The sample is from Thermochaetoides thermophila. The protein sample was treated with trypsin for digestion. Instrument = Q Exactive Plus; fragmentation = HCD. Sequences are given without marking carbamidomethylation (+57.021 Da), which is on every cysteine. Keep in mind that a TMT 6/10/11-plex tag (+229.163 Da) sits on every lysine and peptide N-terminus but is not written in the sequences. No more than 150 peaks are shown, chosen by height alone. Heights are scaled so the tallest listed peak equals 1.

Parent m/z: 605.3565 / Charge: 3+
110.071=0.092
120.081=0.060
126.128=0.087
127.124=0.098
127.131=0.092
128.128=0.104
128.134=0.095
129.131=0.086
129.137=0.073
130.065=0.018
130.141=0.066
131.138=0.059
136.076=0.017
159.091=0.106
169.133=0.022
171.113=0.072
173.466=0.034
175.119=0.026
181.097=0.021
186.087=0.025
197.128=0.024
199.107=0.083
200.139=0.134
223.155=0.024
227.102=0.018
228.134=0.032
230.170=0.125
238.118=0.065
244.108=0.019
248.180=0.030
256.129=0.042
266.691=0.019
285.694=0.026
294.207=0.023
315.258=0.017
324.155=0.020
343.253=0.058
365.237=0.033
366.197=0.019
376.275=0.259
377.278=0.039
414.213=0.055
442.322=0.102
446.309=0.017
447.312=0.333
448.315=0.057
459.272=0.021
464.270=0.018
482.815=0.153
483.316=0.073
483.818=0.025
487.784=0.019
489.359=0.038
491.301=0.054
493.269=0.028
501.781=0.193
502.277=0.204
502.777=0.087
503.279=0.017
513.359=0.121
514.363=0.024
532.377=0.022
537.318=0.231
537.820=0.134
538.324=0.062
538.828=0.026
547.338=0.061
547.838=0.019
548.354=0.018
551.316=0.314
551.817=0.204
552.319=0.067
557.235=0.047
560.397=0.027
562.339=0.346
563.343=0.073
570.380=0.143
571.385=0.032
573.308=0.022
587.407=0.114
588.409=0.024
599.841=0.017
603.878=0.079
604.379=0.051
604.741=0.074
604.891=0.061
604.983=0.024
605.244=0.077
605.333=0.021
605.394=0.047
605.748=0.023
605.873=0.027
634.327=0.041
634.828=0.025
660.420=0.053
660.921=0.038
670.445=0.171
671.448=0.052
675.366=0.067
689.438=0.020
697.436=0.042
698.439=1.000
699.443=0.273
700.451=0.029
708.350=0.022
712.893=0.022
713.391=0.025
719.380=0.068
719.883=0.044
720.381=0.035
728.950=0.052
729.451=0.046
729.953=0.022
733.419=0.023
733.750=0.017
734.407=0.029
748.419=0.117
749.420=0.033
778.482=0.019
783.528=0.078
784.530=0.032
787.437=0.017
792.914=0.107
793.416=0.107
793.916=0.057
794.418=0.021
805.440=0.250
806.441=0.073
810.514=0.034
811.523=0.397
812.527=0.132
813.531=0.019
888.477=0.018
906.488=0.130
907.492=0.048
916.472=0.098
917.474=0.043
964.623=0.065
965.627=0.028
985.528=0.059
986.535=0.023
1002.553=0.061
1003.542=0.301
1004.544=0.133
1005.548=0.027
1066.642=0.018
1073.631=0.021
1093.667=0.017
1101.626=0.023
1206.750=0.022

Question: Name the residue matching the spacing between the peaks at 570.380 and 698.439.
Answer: It works out to 128.059, which fits glutamine (Q) (residue mass 128.059).

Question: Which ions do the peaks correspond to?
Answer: 126.128 (reporter); 127.124 (reporter); 127.131 (reporter); 128.128 (reporter); 128.134 (reporter); 129.131 (reporter); 129.137 (reporter); 130.141 (reporter); 131.138 (reporter); 159.091 (imm. W); 171.113 (internal-VA); 181.097 (internal-PT-18); 186.087 (internal-GQ); 199.107 (internal-PT); 228.134 (internal-VAG); 230.170 (tag ion); 238.118 (internal-PTG-18); 244.108 (internal-GW); 256.129 (internal-PTG); 315.258 (a1); 343.253 (b1); 366.197 (y4-17^2); 376.275 (y1); 377.278 (y1 iso1); 442.322 (b2); 447.312 (y2); 448.315 (y2 iso1); 493.269 (y7-18^2); 502.277 (y7^2); 502.777 (y7^2 iso1); 503.279 (y7^2 iso2); 513.359 (b3); 514.363 (b3 iso1); 557.235 (internal-PTGWD); 562.339 (y3); 563.343 (y3 iso1); 570.380 (b4); 571.385 (b4 iso1); 670.445 (a5); 671.448 (a5 iso1); 698.439 (b5); 699.443 (b5 iso1); 700.451 (b5 iso2); 748.419 (y4); 749.420 (y4 iso1); 783.528 (a6); 784.530 (a6 iso1); 805.440 (y5); 806.441 (y5 iso1); 811.523 (b6); 812.527 (b6 iso1); 813.531 (b6 iso2); 888.477 (y6-18); 906.488 (y6); 907.492 (y6 iso1); 985.528 (y7-18); 986.535 (y7-18 iso1); 1003.542 (y7); 1004.544 (y7 iso1); 1005.548 (y7 iso2); 1066.642 (b9)

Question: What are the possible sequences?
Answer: LVAGQIPTGWDAK [99%]

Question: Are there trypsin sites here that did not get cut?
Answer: No.

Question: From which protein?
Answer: Fatty acid synthase subunit alpha (CTHT_0037740, G0S866, Chaetomium thermophilum), residues 1154 to 1166.

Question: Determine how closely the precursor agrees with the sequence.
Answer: Calculated m/z: 605.3574; error: -1.5 ppm.